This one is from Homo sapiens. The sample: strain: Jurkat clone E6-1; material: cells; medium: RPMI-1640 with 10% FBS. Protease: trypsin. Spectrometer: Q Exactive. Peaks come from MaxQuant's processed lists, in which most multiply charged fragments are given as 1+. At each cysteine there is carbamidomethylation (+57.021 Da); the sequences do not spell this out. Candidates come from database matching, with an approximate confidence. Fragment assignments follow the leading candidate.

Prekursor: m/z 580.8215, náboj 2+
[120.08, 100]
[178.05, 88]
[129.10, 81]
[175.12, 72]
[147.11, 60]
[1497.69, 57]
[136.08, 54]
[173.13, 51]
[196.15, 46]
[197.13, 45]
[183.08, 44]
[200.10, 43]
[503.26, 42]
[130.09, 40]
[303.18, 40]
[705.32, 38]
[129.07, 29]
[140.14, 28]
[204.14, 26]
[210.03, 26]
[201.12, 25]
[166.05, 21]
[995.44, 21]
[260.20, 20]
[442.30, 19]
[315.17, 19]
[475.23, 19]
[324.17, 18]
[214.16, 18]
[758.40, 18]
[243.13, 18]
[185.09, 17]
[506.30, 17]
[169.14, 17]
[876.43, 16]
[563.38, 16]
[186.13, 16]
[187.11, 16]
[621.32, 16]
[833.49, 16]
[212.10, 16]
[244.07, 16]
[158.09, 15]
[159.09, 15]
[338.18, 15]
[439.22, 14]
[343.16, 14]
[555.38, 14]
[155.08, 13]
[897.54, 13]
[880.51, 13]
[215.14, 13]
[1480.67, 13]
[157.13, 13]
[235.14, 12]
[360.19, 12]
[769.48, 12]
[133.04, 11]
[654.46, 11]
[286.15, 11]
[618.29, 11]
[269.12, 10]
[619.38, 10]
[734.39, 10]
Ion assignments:
147.11	y1
260.20	y2
506.30	y4
833.49	y7
200.10	b2
129.10	y1-H2O
130.09	y1-NH3
442.30	y4-CH4SO
654.46	y6-CH4SO
183.08	b2-NH3
Match: AQQDVIM(ox)VLK
Reliability: 0.90
Chemical formula: C50H89N13O16S
Bonds covered: 5 of 9
Source protein: Lipopolysaccharide-responsive and beige-like anchor protein (LRBA, P50851)
Order not shown by the fragments: A1-Q2, D4-I6, M7-V8